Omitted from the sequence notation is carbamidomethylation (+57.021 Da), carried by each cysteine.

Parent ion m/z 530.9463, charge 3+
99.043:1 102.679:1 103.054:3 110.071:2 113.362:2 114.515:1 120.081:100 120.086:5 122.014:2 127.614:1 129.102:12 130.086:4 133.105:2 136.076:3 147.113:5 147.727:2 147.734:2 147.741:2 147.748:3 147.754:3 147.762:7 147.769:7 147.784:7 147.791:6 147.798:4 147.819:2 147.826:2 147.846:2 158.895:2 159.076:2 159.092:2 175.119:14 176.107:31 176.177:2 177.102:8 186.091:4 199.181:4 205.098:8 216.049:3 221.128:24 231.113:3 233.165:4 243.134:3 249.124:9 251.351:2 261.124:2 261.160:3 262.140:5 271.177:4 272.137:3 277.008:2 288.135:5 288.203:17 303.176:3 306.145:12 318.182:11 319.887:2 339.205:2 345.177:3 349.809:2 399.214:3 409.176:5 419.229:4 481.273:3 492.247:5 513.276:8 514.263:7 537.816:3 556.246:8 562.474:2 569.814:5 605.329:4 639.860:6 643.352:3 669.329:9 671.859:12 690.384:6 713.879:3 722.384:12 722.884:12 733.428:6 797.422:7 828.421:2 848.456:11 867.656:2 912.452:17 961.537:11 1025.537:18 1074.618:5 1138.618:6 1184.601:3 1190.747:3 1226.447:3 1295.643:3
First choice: FTGFLLDKLFM(+15.99)DK, 0.99
Mods: oxidation on M11
Explained intensity: 67%
Backbone bonds with an ion: 12 of 12
Explained peaks: 147.113 is y1+, 262.140 is y2+, 409.176 is y3+, 556.246 is y4+, 669.329 is y5+, 797.422 is y6+, 399.214 is y6++, 912.452 is y7+, 1025.537 is y8+, 513.276 is y8++, 1138.618 is y9+, 569.814 is y9++, 643.352 is y10++, 671.859 is y11++, 722.384 is y12++, 249.124 is b2+, 306.145 is b3+, 129.102 is y1-H2O+, 130.086 is y1-NH3+, 345.177 is y3-CH4SO+, 492.247 is y4-CH4SO+, 605.329 is y5-CH4SO+, 733.428 is y6-CH4SO+, 848.456 is y7-CH4SO+, 961.537 is y8-CH4SO+, 481.273 is y8-CH4SO++, 1074.618 is y9-CH4SO+, 537.816 is y9-CH4SO++, 639.860 is y11-CH4SO++, 690.384 is y12-CH4SO++, 231.113 is b2-H2O+, 288.135 is b3-H2O+, 221.128 is a2+, 159.076 is internal TG, 177.102 is internal GF-CO, 205.098 is internal GF, 233.165 is internal FL-CO, 261.160 is internal FL, 318.182 is internal GFL, 419.229 is internal TGFL, 120.081 is imm(F), 722.884 is y12++ iso1

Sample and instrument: Organism(s): Borreliella burgdorferi. Sample details: run type: fraction series; strain: B31-5A4; extract: total proteome, high pH reversed-phase fractionation; fraction: fraction 1.